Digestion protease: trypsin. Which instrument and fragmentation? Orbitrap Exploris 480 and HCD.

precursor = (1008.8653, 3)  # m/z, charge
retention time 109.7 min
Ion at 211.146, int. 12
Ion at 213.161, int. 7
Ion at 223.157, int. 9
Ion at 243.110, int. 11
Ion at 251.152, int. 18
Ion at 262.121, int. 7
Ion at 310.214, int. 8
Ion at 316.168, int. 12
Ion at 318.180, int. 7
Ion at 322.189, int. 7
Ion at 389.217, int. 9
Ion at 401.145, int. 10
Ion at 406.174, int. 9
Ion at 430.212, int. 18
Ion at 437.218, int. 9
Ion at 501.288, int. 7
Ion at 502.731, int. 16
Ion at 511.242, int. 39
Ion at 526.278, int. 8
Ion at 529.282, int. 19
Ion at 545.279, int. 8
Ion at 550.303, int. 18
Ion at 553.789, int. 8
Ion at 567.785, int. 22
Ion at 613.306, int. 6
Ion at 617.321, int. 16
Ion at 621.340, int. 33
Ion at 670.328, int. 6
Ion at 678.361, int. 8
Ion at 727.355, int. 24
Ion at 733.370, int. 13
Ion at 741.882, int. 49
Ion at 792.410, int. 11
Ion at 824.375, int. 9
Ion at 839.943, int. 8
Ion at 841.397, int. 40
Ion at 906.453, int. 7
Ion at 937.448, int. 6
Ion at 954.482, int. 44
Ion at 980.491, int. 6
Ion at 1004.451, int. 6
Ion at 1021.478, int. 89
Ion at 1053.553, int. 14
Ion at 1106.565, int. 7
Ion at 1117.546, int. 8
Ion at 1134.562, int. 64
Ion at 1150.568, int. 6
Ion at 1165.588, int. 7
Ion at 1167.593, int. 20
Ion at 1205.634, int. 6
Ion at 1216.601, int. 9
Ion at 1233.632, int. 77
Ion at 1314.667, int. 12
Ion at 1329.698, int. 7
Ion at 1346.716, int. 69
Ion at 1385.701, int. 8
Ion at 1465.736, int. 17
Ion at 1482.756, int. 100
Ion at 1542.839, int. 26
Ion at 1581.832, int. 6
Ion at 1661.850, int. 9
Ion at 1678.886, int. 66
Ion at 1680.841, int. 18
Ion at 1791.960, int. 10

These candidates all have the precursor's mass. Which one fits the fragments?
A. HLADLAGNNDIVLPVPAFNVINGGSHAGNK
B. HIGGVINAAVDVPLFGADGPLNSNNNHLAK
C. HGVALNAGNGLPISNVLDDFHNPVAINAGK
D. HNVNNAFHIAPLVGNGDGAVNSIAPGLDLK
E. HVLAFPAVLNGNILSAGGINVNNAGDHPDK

It is A, HLADLAGNNDIVLPVPAFNVINGGSHAGNK.

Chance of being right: 99%
Peak labels: {"internal LP": 211.146, "internal IV": 213.161, "a2": 223.157, "internal AGN": 243.110, "b2": 251.152, "internal FN": 262.121, "internal VLP": 310.214, "internal PAF": 316.168, "y3": 318.180, "b3": 322.189, "y4": 389.217, "internal GNND": 401.145, "internal PAFN": 430.212, "b4": 437.218, "b10-NH3++": 502.731, "b10++": 511.242, "y5": 526.278, "internal PAFNV": 529.282, "b5": 550.303, "b11++": 567.785, "y6": 613.306, "b12++": 617.321, "b6": 621.340, "y7": 670.328, "b7": 678.361, "y8": 727.355, "y15-NH3++": 733.370, "y15++": 741.882, "b8": 792.410, "y9-NH3": 824.375, "y17++": 839.943, "y9": 841.397, "b9": 906.453, "y10-NH3": 937.448, "y10": 954.482, "b10-NH3": 1004.451, "b10": 1021.478, "y11": 1053.553, "a11": 1106.565, "b11-NH3": 1117.546, "b11": 1134.562, "y12-NH3": 1150.568, "y12": 1167.593, "a12": 1205.634, "b12-NH3": 1216.601, "b12": 1233.632, "y13": 1314.667, "b13-NH3": 1329.698, "b13": 1346.716, "y14": 1385.701, "y15-NH3": 1465.736, "y15": 1482.756, "b15": 1542.839, "y16": 1581.832, "y17-NH3": 1661.850, "y17": 1678.886, "y18": 1791.960}